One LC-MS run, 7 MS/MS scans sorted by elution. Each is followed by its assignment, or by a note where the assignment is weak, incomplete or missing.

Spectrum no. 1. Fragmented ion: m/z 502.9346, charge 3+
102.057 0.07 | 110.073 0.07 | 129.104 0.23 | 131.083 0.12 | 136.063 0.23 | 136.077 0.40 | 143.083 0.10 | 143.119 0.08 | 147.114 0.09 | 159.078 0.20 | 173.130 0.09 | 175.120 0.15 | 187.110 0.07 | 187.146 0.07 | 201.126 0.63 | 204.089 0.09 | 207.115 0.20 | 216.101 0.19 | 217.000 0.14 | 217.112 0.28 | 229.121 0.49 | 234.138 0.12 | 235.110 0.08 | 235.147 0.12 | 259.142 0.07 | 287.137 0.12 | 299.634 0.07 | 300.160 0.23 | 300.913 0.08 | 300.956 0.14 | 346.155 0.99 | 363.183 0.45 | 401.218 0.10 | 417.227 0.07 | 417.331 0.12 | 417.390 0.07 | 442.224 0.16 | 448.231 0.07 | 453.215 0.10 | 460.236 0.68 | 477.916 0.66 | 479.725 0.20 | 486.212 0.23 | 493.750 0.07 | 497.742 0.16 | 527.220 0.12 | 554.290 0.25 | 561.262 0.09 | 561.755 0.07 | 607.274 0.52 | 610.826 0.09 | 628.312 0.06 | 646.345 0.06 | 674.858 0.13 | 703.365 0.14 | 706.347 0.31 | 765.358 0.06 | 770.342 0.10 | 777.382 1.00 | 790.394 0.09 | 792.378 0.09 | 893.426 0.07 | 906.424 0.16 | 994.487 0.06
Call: TGGAILTQHAESH(cam)K
Estimated confidence: speculative
Runners-up: TGGAILTQHAE(cam)SHK - speculative
The doubt is over which residue is modified.
Fragment assignments under the best match:
102.057 0.07 <E immonium> | 110.073 0.07 <H immonium> | 129.104 0.23 <y1-H2O> | 131.083 0.12 <a2> | 136.063 0.23 <?> | 136.077 0.40 <?> | 143.083 0.10 <?> | 143.119 0.08 <?> | 147.114 0.09 <y1> | 159.078 0.20 <b2> | 173.130 0.09 <?> | 175.120 0.15 <?> | 187.110 0.07 <?> | 187.146 0.07 <?> | 201.126 0.63 <?> | 204.089 0.09 <?> | 207.115 0.20 <?> | 216.101 0.19 <b3> | 217.000 0.14 <?> | 217.112 0.28 <?> | 229.121 0.49 <?> | 234.138 0.12 <?> | 235.110 0.08 <?> | 235.147 0.12 <?> | 259.142 0.07 <a4> | 287.137 0.12 <b4> | 299.634 0.07 <?> | 300.160 0.23 <?> | 300.913 0.08 <?> | 300.956 0.14 <?> | 346.155 0.99 <?> | 363.183 0.45 <?> | 401.218 0.10 <?> | 417.227 0.07 <?> | 417.331 0.12 <?> | 417.390 0.07 <?> | 442.224 0.16 <?> | 448.231 0.07 <?> | 453.215 0.10 <?> | 460.236 0.68 <?> | 477.916 0.66 <?> | 479.725 0.20 <?> | 486.212 0.23 <?> | 493.750 0.07 <?> | 497.742 0.16 <y8++> | 527.220 0.12 <?> | 554.290 0.25 <y9++> | 561.262 0.09 <?> | 561.755 0.07 <?> | 607.274 0.52 <?> | 610.826 0.09 <y10++> | 628.312 0.06 <y5> | 646.345 0.06 <y11++> | 674.858 0.13 <y12++> | 703.365 0.14 <y13++> | 706.347 0.31 <?> | 765.358 0.06 <y6> | 770.342 0.10 <?> | 777.382 1.00 <?> | 790.394 0.09 <?> | 792.378 0.09 <?> | 893.426 0.07 <y7> | 906.424 0.16 <?> | 994.487 0.06 <y8>

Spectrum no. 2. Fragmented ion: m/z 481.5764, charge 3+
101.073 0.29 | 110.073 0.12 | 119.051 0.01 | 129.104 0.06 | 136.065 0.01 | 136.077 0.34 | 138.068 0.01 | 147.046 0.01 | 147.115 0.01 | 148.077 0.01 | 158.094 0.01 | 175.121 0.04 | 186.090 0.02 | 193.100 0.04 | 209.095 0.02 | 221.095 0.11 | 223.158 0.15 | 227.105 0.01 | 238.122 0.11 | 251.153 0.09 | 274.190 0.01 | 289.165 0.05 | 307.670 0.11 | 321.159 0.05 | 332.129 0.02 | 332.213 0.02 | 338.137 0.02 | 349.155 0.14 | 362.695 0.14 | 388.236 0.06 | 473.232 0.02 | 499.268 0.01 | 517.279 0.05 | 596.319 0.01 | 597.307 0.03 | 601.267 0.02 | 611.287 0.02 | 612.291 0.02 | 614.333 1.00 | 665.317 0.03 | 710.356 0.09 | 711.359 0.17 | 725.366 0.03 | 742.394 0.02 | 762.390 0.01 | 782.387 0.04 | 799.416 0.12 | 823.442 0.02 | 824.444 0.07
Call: unassigned

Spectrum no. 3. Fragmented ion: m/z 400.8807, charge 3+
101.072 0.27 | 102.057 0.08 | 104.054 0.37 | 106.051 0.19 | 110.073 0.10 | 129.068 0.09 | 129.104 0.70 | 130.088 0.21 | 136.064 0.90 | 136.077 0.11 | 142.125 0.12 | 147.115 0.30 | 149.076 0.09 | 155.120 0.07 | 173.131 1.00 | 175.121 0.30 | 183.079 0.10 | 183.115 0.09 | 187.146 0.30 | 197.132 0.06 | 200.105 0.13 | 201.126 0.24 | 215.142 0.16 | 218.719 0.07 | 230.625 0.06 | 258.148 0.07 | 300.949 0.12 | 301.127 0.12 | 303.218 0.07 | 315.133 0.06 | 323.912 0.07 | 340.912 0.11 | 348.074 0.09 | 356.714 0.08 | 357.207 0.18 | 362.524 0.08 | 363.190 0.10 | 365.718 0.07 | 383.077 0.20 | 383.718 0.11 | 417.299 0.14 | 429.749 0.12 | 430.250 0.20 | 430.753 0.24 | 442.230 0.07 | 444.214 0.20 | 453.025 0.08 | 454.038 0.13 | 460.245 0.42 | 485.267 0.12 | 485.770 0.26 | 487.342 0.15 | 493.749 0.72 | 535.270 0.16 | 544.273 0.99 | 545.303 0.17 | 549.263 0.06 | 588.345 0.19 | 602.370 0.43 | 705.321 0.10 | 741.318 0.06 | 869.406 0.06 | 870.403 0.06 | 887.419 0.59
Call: ITVD(-h2o)SDKPSEK
Estimated confidence: speculative
Runners-up: ITVDSD(-h2o)KPSEK - speculative; ITVDS(-h2o)DKPSEK - speculative
The doubt is over which residue is modified.
Fragment assignments under the best match:
101.072 0.27 <?> | 102.057 0.08 <E immonium> | 104.054 0.37 <?> | 106.051 0.19 <?> | 110.073 0.10 <?> | 129.068 0.09 <?> | 129.104 0.70 <y1-H2O> | 130.088 0.21 <y1-NH3> | 136.064 0.90 <?> | 136.077 0.11 <?> | 142.125 0.12 <?> | 147.115 0.30 <y1> | 149.076 0.09 <?> | 155.120 0.07 <?> | 173.131 1.00 <?> | 175.121 0.30 <?> | 183.079 0.10 <?> | 183.115 0.09 <?> | 187.146 0.30 <a2> | 197.132 0.06 <b2-H2O> | 200.105 0.13 <?> | 201.126 0.24 <?> | 215.142 0.16 <b2> | 218.719 0.07 <?> | 230.625 0.06 <y4++> | 258.148 0.07 <y2-H2O> | 300.949 0.12 <?> | 301.127 0.12 <?> | 303.218 0.07 <?> | 315.133 0.06 <?> | 323.912 0.07 <?> | 340.912 0.11 <?> | 348.074 0.09 <?> | 356.714 0.08 <?> | 357.207 0.18 <?> | 362.524 0.08 <?> | 363.190 0.10 <y3> | 365.718 0.07 <?> | 383.077 0.20 <?> | 383.718 0.11 <?> | 417.299 0.14 <?> | 429.749 0.12 <?> | 430.250 0.20 <?> | 430.753 0.24 <?> | 442.230 0.07 <y4-H2O> | 444.214 0.20 <y8++> | 453.025 0.08 <?> | 454.038 0.13 <?> | 460.245 0.42 <y4> | 485.267 0.12 <?> | 485.770 0.26 <?> | 487.342 0.15 <?> | 493.749 0.72 <y9++> | 535.270 0.16 <y10-H2O++> | 544.273 0.99 <y10++> | 545.303 0.17 <?> | 549.263 0.06 <?> | 588.345 0.19 <y5> | 602.370 0.43 <?> | 705.321 0.10 <?> | 741.318 0.06 <?> | 869.406 0.06 <y8-H2O> | 870.403 0.06 <y8-NH3> | 887.419 0.59 <y8>

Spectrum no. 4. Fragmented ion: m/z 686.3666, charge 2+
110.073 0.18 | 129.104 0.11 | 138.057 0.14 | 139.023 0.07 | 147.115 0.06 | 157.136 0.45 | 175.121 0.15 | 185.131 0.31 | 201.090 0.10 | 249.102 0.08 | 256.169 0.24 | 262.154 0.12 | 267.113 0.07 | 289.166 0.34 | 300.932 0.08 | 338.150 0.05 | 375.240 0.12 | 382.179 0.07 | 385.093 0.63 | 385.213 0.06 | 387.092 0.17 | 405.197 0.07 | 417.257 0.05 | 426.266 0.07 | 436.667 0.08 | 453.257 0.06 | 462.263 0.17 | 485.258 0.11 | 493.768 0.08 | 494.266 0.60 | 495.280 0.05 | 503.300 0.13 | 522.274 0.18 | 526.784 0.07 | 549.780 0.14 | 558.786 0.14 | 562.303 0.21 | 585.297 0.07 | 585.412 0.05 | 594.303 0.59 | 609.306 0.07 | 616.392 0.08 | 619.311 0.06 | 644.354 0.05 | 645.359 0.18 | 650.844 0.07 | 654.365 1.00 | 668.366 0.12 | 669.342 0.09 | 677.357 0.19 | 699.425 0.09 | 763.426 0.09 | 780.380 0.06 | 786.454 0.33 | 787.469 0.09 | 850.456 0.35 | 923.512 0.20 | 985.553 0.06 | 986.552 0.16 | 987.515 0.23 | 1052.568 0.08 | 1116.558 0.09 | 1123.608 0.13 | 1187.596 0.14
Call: AIAEHSM(ox)IQLSR
Estimated confidence: firm
Residues whose order the peaks leave open: none
Fragment assignments:
110.073 0.18 <H immonium> | 129.104 0.11 <?> | 138.057 0.14 <?> | 139.023 0.07 <?> | 147.115 0.06 <?> | 157.136 0.45 <a2> | 175.121 0.15 <y1> | 185.131 0.31 <b2> | 201.090 0.10 <?> | 249.102 0.08 <?> | 256.169 0.24 <b3> | 262.154 0.12 <y2> | 267.113 0.07 <?> | 289.166 0.34 <?> | 300.932 0.08 <?> | 338.150 0.05 <int(AEH)> | 375.240 0.12 <y3> | 382.179 0.07 <?> | 385.093 0.63 <?> | 385.213 0.06 <b4> | 387.092 0.17 <?> | 405.197 0.07 <?> | 417.257 0.05 <?> | 426.266 0.07 <?> | 436.667 0.08 <?> | 453.257 0.06 <?> | 462.263 0.17 <y8-CH4SO++> | 485.258 0.11 <y8-H2O++> | 493.768 0.08 <?> | 494.266 0.60 <y8++> | 495.280 0.05 <?> | 503.300 0.13 <y4> | 522.274 0.18 <b5> | 526.784 0.07 <y9-CH4SO++> | 549.780 0.14 <y9-H2O++> | 558.786 0.14 <y9++> | 562.303 0.21 <y10-CH4SO++> | 585.297 0.07 <y10-H2O++> | 585.412 0.05 <?> | 594.303 0.59 <y10++> | 609.306 0.07 <b6> | 616.392 0.08 <y5> | 619.311 0.06 <?> | 644.354 0.05 <?> | 645.359 0.18 <?> | 650.844 0.07 <y11++> | 654.365 1.00 <p-CH4SO++> | 668.366 0.12 <?> | 669.342 0.09 <?> | 677.357 0.19 <p-H2O++> | 699.425 0.09 <y6-CH4SO> | 763.426 0.09 <y6> | 780.380 0.06 <?> | 786.454 0.33 <y7-CH4SO> | 787.469 0.09 <?> | 850.456 0.35 <y7> | 923.512 0.20 <y8-CH4SO> | 985.553 0.06 <?> | 986.552 0.16 <?> | 987.515 0.23 <y8> | 1052.568 0.08 <y9-CH4SO> | 1116.558 0.09 <y9> | 1123.608 0.13 <?> | 1187.596 0.14 <y10>

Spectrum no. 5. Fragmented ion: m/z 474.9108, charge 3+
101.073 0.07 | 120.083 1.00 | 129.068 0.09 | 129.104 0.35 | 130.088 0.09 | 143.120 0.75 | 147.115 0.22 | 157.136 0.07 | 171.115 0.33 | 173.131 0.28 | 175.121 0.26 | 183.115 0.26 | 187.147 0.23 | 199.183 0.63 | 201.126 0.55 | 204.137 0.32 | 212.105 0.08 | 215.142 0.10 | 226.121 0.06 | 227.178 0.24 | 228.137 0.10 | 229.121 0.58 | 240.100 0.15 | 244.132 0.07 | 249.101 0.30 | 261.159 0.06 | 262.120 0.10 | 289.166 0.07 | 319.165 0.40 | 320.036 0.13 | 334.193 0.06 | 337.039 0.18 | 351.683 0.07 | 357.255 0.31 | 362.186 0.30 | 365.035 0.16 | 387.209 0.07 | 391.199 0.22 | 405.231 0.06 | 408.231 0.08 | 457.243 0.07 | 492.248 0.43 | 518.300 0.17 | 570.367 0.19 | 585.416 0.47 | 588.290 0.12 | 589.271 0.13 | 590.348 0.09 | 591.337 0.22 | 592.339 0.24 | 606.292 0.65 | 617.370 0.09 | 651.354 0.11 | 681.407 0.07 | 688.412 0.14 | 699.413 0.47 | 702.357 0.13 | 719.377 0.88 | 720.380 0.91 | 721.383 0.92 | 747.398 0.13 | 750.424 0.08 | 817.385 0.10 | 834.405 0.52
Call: FTQAD(-h2o)GAVDKFNK
Estimated confidence: speculative
Runners-up: FT(-h2o)QADGAVDKFNK - speculative
The doubt is over which residue is modified.
Fragment assignments under the best match:
101.073 0.07 <Q immonium> | 120.083 1.00 <F immonium> | 129.068 0.09 <?> | 129.104 0.35 <y1-H2O> | 130.088 0.09 <y1-NH3> | 143.120 0.75 <?> | 147.115 0.22 <y1> | 157.136 0.07 <?> | 171.115 0.33 <?> | 173.131 0.28 <?> | 175.121 0.26 <?> | 183.115 0.26 <?> | 187.147 0.23 <?> | 199.183 0.63 <?> | 201.126 0.55 <?> | 204.137 0.32 <?> | 212.105 0.08 <?> | 215.142 0.10 <?> | 226.121 0.06 <?> | 227.178 0.24 <?> | 228.137 0.10 <?> | 229.121 0.58 <?> | 240.100 0.15 <?> | 244.132 0.07 <y2-NH3> | 249.101 0.30 <?> | 261.159 0.06 <y2> | 262.120 0.10 <?> | 289.166 0.07 <?> | 319.165 0.40 <?> | 320.036 0.13 <?> | 334.193 0.06 <?> | 337.039 0.18 <?> | 351.683 0.07 <?> | 357.255 0.31 <?> | 362.186 0.30 <?> | 365.035 0.16 <?> | 387.209 0.07 <?> | 391.199 0.22 <y3-NH3> | 405.231 0.06 <?> | 408.231 0.08 <y3> | 457.243 0.07 <?> | 492.248 0.43 <?> | 518.300 0.17 <?> | 570.367 0.19 <?> | 585.416 0.47 <?> | 588.290 0.12 <?> | 589.271 0.13 <?> | 590.348 0.09 <?> | 591.337 0.22 <?> | 592.339 0.24 <?> | 606.292 0.65 <?> | 617.370 0.09 <?> | 651.354 0.11 <y5> | 681.407 0.07 <?> | 688.412 0.14 <?> | 699.413 0.47 <?> | 702.357 0.13 <?> | 719.377 0.88 <?> | 720.380 0.91 <?> | 721.383 0.92 <?> | 747.398 0.13 <?> | 750.424 0.08 <y6> | 817.385 0.10 <?> | 834.405 0.52 <?>

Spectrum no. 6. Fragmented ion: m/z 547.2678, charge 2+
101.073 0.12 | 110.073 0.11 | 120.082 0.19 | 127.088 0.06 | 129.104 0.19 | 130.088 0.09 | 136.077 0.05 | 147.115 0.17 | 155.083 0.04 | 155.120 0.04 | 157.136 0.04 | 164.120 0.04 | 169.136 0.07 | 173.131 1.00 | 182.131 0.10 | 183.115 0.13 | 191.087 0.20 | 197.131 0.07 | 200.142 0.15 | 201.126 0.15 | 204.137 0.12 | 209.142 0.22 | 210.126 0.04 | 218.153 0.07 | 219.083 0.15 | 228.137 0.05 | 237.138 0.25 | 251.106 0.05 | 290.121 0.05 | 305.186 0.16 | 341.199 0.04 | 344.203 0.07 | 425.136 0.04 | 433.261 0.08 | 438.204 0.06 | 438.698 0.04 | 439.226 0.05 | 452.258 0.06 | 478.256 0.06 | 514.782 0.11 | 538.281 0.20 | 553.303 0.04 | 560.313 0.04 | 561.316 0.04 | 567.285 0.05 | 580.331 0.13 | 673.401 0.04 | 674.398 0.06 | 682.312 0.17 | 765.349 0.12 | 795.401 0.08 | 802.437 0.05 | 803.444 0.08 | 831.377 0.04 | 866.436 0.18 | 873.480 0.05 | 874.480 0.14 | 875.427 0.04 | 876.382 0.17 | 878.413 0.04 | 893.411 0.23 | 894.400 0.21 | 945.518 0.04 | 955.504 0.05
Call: SLQD(-h2o)DTFTGK
Estimated confidence: tentative
Runners-up: SLQDD(-h2o)TFTGK - tentative
The doubt is over which residue is modified.
Protein's organism: Leuconostoc gelidum
Fragment assignments under the best match:
101.073 0.12 <Q immonium> | 110.073 0.11 <?> | 120.082 0.19 <F immonium> | 127.088 0.06 <?> | 129.104 0.19 <y1-H2O> | 130.088 0.09 <y1-NH3> | 136.077 0.05 <?> | 147.115 0.17 <y1> | 155.083 0.04 <?> | 155.120 0.04 <?> | 157.136 0.04 <?> | 164.120 0.04 <?> | 169.136 0.07 <?> | 173.131 1.00 <a2> | 182.131 0.10 <?> | 183.115 0.13 <b2-H2O> | 191.087 0.20 <?> | 197.131 0.07 <?> | 200.142 0.15 <?> | 201.126 0.15 <b2> | 204.137 0.12 <y2> | 209.142 0.22 <?> | 210.126 0.04 <?> | 218.153 0.07 <?> | 219.083 0.15 <?> | 228.137 0.05 <?> | 237.138 0.25 <?> | 251.106 0.05 <?> | 290.121 0.05 <?> | 305.186 0.16 <y3> | 341.199 0.04 <?> | 344.203 0.07 <?> | 425.136 0.04 <?> | 433.261 0.08 <?> | 438.204 0.06 <y8-H2O++> | 438.698 0.04 <y8-NH3++> | 439.226 0.05 <?> | 452.258 0.06 <y4> | 478.256 0.06 <?> | 514.782 0.11 <?> | 538.281 0.20 <?> | 553.303 0.04 <y5> | 560.313 0.04 <?> | 561.316 0.04 <?> | 567.285 0.05 <?> | 580.331 0.13 <?> | 673.401 0.04 <?> | 674.398 0.06 <?> | 682.312 0.17 <?> | 765.349 0.12 <y7> | 795.401 0.08 <?> | 802.437 0.05 <?> | 803.444 0.08 <?> | 831.377 0.04 <?> | 866.436 0.18 <?> | 873.480 0.05 <?> | 874.480 0.14 <?> | 875.427 0.04 <?> | 876.382 0.17 <y8-NH3> | 878.413 0.04 <?> | 893.411 0.23 <y8> | 894.400 0.21 <?> | 945.518 0.04 <?> | 955.504 0.05 <?>

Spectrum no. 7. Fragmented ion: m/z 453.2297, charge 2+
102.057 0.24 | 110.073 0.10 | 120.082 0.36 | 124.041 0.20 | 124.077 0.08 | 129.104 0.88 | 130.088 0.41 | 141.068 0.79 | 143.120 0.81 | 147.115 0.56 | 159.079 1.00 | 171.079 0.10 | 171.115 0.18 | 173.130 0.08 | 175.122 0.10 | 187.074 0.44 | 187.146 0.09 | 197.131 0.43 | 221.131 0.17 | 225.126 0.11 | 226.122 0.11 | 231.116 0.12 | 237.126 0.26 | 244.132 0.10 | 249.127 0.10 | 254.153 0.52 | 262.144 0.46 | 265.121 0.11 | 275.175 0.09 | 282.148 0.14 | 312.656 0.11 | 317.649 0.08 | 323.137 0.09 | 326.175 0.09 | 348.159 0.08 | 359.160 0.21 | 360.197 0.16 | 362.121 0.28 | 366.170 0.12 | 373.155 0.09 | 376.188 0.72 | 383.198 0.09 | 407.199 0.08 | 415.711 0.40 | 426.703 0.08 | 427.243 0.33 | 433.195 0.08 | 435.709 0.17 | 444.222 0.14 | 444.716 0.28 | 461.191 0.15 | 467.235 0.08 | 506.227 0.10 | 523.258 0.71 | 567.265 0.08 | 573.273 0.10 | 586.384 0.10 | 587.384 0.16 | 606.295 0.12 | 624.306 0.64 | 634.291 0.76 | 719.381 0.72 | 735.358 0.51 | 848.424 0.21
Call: unassigned

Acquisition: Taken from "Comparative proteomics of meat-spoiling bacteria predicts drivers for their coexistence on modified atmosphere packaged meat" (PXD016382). Sample details: material: bacterial cells; medium: meat simulation medium; time: exponential growth phase. Cleaved with trypsin. Measured on Q Exactive HF-X (HCD).